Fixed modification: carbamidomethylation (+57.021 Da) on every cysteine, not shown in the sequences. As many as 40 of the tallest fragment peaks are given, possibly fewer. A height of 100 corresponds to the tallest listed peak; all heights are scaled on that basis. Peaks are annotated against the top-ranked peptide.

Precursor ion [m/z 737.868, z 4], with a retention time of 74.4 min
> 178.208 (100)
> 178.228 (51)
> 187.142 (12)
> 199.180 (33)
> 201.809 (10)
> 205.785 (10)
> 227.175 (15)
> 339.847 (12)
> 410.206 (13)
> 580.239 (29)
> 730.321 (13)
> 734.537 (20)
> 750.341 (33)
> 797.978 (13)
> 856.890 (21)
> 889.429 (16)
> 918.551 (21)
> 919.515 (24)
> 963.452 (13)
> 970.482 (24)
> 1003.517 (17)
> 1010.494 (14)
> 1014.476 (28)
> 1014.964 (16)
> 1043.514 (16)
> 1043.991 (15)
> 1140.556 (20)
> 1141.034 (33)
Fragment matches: y5 (580.24), y7 +AV (750.34), y9 +FL (1010.49), y18++ (963.45), b2 +LL (227.18), b19++ (1043.51), a2 (199.18)
Top candidate: LLEAK[+114.0429]GPVTDVAYSHDGAFLAVCDASK - 90%
PTMs: a diglycine remnant of ubiquitin on K5; Matched intensity: 24%; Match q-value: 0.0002; Source protein: WD repeat-containing protein 1 (WDR1, O75083); Residues: 485-511

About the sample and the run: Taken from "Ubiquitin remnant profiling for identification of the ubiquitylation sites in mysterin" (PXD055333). Derived from Homo sapiens. Recorded for this sample: strain: HEK293T; material: cells; genotype: mysterin ATPase mutant (K2426A/K2775A) overexpression; extract: K-ε-GG ubiquitin remnant peptide enrichment. Protease: trypsin. Tandem mass spectra were obtained on Orbitrap Fusion Lumos by means of HCD fragmentation.